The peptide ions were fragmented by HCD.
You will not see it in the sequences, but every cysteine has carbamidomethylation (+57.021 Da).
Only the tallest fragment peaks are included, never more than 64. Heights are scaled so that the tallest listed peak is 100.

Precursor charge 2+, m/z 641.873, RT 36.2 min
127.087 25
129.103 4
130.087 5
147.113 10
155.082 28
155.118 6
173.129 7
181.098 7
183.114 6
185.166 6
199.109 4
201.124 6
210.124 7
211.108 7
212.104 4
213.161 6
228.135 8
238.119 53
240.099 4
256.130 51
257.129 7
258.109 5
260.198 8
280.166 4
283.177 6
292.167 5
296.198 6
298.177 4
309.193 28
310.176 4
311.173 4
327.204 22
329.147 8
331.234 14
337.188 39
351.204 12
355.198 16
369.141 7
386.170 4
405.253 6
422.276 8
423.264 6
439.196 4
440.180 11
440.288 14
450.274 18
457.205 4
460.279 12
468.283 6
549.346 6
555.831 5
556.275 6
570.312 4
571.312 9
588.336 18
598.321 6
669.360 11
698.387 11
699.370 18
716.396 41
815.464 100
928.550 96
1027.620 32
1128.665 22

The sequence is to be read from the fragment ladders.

Given a precursor m/z of 641.873 and a charge of 2+, the neutral mass equals 1281.731 Da.

The y series goes from the C-terminus, and its starting value is water plus a proton (19.018):
y1 147.113: +128.095 = K
y2 260.198: +113.085 = L/I
y3 331.234: +71.036 = A
y4 460.279: +129.045 = E
y5 588.336: +128.057 = Q
y6 716.396: +128.060 = Q
y7 815.464: +99.068 = V
y8 928.550: +113.086 = L/I
y9 1027.620: +99.070 = V
y10 1128.665: +101.045 = T
The last y ion falls 154.07 short of MH+, which corresponds to possibly G + P

b series | from N-terminus | start H+ (1.007):
b2 155.082: +154.075 = possibly G + P
b3 256.130: +101.048 = T
b4 355.198: +99.068 = V
b5 468.283: +113.085 = L/I

Sequence with mass gaps: [154.075]TVLVQQEALK. Each L may be isoleucine.

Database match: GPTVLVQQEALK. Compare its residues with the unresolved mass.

154.075 Da is GP, whose residues add up to 154.074.
Its calculated mass is 1281.729 Da, and the precursor gives 1281.731.

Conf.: 99%
Fragment matches:
ion	m/z
y1	147.113
y2	260.198
y3	331.234
y4	460.279
y5	588.336
y6	716.396
y7	815.464
y8	928.550
y9	1027.620
y10	1128.665
b2	155.082
b3	256.130
b4	355.198
b5	468.283
y1-H2O	129.103
y1-NH3	130.087
y5-NH3	571.312
y6-H2O	698.387
y6-NH3	699.370
y10-H2O(2+)	555.831
b3-H2O	238.119
b4-H2O	337.188
b5-H2O	450.274
b6-H2O	549.346
a2	127.087
a3	228.135
a4	327.204
a5	440.288
int TV-CO	173.129
int PT-H2O	181.098
int TV-H2O	183.114
int VL-CO	185.166
int PT	199.109
int TV	201.124
int VL	213.161
int QE-H2O	240.099
int QE	258.109
int PTV-H2O	280.166
int PTV	298.177
int QEA	329.147
int QQE	386.170
int QQEA	457.205